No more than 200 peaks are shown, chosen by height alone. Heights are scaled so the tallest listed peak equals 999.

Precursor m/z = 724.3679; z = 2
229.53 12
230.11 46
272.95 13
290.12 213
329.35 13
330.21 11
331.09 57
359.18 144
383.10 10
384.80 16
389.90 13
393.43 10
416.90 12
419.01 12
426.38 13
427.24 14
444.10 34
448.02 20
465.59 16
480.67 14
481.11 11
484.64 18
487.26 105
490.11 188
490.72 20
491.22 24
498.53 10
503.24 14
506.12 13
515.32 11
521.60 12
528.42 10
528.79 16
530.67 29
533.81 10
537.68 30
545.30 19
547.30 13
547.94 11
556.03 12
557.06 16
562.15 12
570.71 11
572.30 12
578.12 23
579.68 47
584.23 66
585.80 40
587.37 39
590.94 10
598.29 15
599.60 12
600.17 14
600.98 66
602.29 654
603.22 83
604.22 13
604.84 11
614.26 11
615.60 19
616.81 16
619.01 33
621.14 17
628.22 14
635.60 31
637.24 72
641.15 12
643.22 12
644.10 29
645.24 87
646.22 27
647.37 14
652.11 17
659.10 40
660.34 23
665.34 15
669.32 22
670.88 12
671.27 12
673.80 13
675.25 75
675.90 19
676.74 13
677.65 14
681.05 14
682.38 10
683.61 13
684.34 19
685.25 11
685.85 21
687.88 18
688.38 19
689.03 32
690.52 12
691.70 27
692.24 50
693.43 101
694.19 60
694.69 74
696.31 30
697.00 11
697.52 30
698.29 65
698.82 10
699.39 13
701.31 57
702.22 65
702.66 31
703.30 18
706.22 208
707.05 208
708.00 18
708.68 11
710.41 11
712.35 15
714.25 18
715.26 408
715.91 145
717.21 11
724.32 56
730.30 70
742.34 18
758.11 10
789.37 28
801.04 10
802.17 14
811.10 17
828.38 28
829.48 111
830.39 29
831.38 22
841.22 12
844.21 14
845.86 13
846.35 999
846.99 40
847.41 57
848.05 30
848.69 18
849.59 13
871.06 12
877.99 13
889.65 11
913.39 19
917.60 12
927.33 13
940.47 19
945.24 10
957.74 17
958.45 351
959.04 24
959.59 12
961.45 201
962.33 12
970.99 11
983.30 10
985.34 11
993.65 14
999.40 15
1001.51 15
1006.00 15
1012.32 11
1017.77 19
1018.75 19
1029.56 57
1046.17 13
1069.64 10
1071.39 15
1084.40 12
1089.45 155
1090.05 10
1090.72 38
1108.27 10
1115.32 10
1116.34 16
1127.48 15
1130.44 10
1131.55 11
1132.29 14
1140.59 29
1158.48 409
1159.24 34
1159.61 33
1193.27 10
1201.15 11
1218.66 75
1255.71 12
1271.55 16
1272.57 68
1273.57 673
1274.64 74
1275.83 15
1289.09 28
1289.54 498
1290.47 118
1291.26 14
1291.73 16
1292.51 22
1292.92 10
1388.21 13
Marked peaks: 290.12 [y2 +DR], 490.11 [y4 +AE], 789.37 [y7 +AVE], 846.35 [y8 +G], 961.45 [y9 +D], 487.26 [b2 +EK[+229.1629]], 602.29 [b3 +D], 730.30 [b5 +GA], 829.48 [b6 +V], 958.45 [b7 +E], 1029.56 [b8 +A], 1158.48 [b9 +E], 1273.57 [b10 +D], 701.31 [y6-NH3], 828.38 [y8-H2O], 584.23 [b3-H2O], 1140.59 [b9-H2O], 715.26 [precursor-H2O 2+], 603.22 [b3 13C], 830.39 [b6 13C], 962.33 [y9 13C], 1274.64 [b10 13C]
Suggested sequence: EK[+229.1629]DGAVEAEDR
Certainty: 99%
Formula: C56[13C]4H99N16[15N]O24
Calculated monoisotopic mass: 1446.7153 Da
Explained intensity: 48%
Bonds covered: 9 of 10
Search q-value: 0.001
Protein: Trigger factor (tig, P0A851)
Position in protein: 153-163
Order not fixed by the main ion series: E1-K2

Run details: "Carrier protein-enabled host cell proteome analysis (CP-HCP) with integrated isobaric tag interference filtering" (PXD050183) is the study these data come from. Sample organism: Escherichia coli. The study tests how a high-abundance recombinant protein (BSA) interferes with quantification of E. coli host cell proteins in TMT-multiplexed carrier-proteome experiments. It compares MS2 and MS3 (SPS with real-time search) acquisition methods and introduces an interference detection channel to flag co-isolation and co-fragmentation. The proteins were cleaved with trypsin. Which instrument and fragmentation? Orbitrap Fusion and CID. Expect fragment mass errors of up to 0.5 m/z.